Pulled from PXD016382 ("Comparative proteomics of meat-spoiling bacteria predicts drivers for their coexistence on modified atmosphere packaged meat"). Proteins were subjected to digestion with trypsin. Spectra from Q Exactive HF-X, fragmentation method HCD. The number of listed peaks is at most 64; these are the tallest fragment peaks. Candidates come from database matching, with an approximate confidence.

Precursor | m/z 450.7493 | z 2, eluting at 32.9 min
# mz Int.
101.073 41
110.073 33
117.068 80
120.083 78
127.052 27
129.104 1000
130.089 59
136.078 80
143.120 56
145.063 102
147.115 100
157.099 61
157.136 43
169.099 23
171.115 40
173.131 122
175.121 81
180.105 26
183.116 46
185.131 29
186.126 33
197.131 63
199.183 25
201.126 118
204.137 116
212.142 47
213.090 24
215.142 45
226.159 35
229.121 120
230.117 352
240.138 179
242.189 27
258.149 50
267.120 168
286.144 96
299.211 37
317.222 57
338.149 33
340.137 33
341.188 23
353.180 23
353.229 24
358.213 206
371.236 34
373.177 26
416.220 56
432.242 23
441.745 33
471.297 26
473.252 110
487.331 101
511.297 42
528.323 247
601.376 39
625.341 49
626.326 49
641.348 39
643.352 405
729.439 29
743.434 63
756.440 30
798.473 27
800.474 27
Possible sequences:
- GSLDGIKPN - 99%
Elemental formula: C38H65N11O14
Monoisotopic mass: 899.4712 Da
Bonds covered: 6 of 8
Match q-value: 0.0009
From protein: Cell shape-determining protein MreC (mreC, A0A1D2KDT8)
Protein positions: 140-148
Taxon: Brochothrix thermosphacta
Precursor neutral mass: 899.484 Da
Peptide ends: one end was not made by the enzyme
Stretches of unproven order: G1-S2, P8-N9
Peak annotations: [(117.068, "a2"), (127.052, "b2-H2O"), (145.063, "b2"), (213.090, "y2-NH3"), (230.117, "y2"), (240.138, "b3-H2O"), (258.149, "b3"), (286.144, "int. LDG"), (299.211, "int. GIK"), (341.188, "y3-NH3"), (358.213, "y3"), (373.177, "b4"), (441.745, "p-H2O++"), (471.297, "y4"), (511.297, "y5-NH3"), (528.323, "y5"), (625.341, "y6-H2O"), (626.326, "y6-NH3"), (643.352, "y6"), (756.440, "y7")]